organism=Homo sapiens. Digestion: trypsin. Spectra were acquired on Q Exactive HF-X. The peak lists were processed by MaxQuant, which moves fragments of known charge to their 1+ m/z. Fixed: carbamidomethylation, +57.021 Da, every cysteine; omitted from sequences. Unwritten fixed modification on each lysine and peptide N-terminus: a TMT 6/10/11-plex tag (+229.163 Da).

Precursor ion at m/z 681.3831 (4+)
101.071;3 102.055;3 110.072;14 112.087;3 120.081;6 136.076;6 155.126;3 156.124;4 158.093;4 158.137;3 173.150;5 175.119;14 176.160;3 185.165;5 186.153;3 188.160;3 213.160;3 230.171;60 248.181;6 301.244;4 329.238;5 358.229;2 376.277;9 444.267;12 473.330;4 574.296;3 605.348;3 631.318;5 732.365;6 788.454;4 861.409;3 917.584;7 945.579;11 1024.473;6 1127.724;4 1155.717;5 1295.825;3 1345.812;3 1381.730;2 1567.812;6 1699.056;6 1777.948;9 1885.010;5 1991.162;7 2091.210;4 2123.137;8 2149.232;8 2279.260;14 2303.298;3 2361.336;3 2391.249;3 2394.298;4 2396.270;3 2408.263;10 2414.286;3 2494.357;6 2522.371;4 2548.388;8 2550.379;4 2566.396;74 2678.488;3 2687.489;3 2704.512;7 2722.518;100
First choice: VDGSKPIWKYETGPGGTSR
Assignment confidence: confident, 99%
PTMs: only the fixed ones | Monoisotopic mass: 2721.5058 Da | Error: -0.9 ppm | Share of listed intensity explained: 59% | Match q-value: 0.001 | Protein match: FMR1-interacting protein NUFIP2 (NUFIP2, Q7Z417) | Position in protein: 273-291 | Measured neutral mass: 2721.503 Da | Residues the ladder does not order: G3-K5, P6-I7, P14-G15, G16-S18
Fragment annotation:
E immonium: 102.055
R-NH3 immonium: 112.087
Y immonium: 136.076
y1-NH3+: 158.093
y1+: 175.119
whole tag: 230.171
a1+: 301.244
b1+: 329.238
b2+: 444.267
y6+: 574.296
y7+: 631.318
y8+: 732.365
y9+: 861.409
a5+: 917.584
b5+: 945.579
y10+: 1024.473
a7+: 1127.724
b7+: 1155.717
y11+: 1381.730
y12+: 1567.812
b9+: 1699.056
y14+: 1777.948
b11+: 1991.162
b13+: 2149.232
y17+: 2279.260
b15+: 2303.298
y18+: 2394.298
b18+: 2548.388
precursor+: 2722.518